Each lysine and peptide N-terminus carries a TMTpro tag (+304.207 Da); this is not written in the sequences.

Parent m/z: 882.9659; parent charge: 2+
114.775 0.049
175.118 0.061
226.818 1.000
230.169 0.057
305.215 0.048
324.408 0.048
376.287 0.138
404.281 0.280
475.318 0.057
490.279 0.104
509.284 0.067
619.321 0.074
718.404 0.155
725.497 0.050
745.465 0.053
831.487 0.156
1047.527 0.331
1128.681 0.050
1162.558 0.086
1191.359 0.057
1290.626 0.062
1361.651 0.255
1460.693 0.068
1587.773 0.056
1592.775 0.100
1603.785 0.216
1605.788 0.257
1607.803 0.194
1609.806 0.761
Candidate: VAGADLWEELMAR [almost certain]
Modifications: only the fixed ones
Molecular formula: C72[13C]7H126N18[15N]2O23S
Precursor mass error: -1.6 ppm
Explained intensity: 36%
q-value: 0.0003
Order not fixed by the main ion series: G3-A4, W7-E8, L10-A12
Interpreted peaks:
ion	m/z
y1	175.118
cleaved tag	305.215
a1	376.287
b1	404.281
b2	475.318
y4	490.279
y5	619.321
b5	718.404
b6	831.487
y8	1047.527
y9	1162.558
y12	1361.651

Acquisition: Proteolytic enzyme: trypsin. Data acquired on Orbitrap Fusion Lumos.